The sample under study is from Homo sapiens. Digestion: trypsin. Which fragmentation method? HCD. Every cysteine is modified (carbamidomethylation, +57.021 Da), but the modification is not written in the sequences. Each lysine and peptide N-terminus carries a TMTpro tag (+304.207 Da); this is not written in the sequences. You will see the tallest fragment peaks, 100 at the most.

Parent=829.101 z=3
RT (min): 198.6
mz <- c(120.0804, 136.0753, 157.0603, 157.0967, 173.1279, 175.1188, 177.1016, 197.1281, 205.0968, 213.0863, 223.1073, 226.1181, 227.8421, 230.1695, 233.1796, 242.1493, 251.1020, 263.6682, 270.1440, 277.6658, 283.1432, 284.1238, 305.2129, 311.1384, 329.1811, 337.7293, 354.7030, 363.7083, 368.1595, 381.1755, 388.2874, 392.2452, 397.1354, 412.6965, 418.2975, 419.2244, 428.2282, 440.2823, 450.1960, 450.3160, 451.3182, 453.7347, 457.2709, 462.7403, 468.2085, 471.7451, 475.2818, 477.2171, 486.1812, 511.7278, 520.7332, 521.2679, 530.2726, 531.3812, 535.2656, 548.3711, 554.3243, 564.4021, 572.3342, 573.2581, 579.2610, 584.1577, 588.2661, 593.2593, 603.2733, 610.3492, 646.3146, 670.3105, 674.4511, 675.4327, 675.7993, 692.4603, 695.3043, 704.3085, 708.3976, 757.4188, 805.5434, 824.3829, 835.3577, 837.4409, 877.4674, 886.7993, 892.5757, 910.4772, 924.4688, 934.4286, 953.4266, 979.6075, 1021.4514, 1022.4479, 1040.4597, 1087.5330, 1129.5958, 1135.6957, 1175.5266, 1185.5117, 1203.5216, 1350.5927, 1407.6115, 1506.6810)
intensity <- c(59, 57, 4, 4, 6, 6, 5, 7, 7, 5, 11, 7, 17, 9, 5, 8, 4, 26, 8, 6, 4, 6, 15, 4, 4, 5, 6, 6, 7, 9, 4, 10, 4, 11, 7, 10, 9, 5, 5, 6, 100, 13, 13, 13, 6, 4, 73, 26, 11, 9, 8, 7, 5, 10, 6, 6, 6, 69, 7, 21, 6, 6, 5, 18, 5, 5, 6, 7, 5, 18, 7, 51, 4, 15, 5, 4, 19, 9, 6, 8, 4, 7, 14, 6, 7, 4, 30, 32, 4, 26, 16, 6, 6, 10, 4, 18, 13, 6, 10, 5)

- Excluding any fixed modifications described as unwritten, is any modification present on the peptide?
  Yes. To report: phosphorylation on T2.

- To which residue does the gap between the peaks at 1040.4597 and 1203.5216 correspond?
  Here the gap is 163.0619, a match for tyrosine (Y) with its residue mass of 163.0633.

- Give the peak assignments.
  y(1) +K at 451.3182, y(2) +L at 564.4021, y(3) +Q at 692.4603, y(4) +L at 805.5434, y(5) +S at 892.5757, y(6) +S at 979.6075, y(8) +GV at 1135.6957, b(1) +S at 392.2452, b(2) +T(ph) at 573.2581, b(3) +P at 670.3105, b(5) +PG at 824.3829, b(6) +E at 953.4266, b(7) +S at 1040.4597, b(8) +Y at 1203.5216, b(9) +F at 1350.5927, b(10) +G at 1407.6115, b(11) +V at 1506.6810, y(3)-H2O at 674.4511, y(3)-NH3 at 675.4327, b(2)-H3PO4 at 475.2818, b(3)-H3PO4 at 572.3342, b(7)-H2O at 1022.4479, b(8)-H2O at 1185.5117, a(8) at 1175.5266, internal-GV at 157.0967, internal-FG-CO at 177.1016, internal-FG at 205.0968, internal-SY-CO at 223.1073, internal-LQ at 242.1493, internal-SY at 251.1020, internal-YF-CO at 283.1432, internal-PGE at 284.1238, internal-YF at 311.1384, internal-SLQ at 329.1811, internal-YFG at 368.1595, internal-PPGE at 381.1755, internal-PPGES at 468.2085, imm. F at 120.0804, imm. Y at 136.0753, cleaved tag at 305.2129

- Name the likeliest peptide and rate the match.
  #1 ST(ph)PPGESYFGVSSLQLK, probability 95%

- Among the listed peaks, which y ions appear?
  y1, y2, y3, y4, y5, y6 and y8.